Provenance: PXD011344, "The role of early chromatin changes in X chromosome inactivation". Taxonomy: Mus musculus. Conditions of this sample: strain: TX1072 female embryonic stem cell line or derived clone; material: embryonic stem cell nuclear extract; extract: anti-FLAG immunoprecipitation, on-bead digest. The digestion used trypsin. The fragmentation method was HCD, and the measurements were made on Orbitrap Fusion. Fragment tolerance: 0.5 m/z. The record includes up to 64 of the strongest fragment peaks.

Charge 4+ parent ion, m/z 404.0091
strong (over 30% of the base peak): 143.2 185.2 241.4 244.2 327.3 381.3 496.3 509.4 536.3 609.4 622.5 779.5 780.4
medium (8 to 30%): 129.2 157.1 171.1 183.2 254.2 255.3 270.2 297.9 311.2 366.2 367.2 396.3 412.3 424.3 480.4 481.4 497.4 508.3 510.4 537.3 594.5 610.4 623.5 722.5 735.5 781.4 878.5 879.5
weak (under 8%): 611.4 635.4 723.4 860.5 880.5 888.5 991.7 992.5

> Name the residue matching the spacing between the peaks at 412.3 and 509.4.
Between the peaks lies a gap of 97.1, matching proline (P), for which the residue mass is 97.1.

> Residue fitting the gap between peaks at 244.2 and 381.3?
With a residue mass of 137.1, histidine (H) matches the gap of 137.1.

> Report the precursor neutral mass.
Result 1612.007 Da; calc: (m/z − 1.00728) × 4.

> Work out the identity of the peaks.
* 244.2 = y2 +PK
* 381.3 = y3 +H
* 496.3 = y4 +D
* 609.4 = y5 +L
* 722.5 = y6 +L
* 779.5 = y7 +G
* 878.5 = y8 +V
* 991.7 = y9 +L
* 412.3 = b4
* 509.4 = b5 +P
* 622.5 = b6 +I
* 735.5 = b7 +L
* 129.2 = y1-H2O
* 481.4 = a5
* 594.5 = a6
* 497.4 = y4+i
* 510.4 = b5+i
* 610.4 = y5+i
* 623.5 = b6+i
* 723.4 = y6+i
* 780.4 = y7+i
* 879.5 = y8+i

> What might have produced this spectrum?
LKGIPILVGLLDHPK, 0.99

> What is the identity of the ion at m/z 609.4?
You are looking at y5 at m/z 609.4, which corresponds to the last 5 residues (LDHPK), charge 1+.

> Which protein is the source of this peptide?
Catenin delta-1 (Ctnnd1, P30999), residues 407 to 421; the same sequence is also encoded elsewhere (other genes: 2).

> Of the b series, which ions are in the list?
b4, b5, b6 and b7.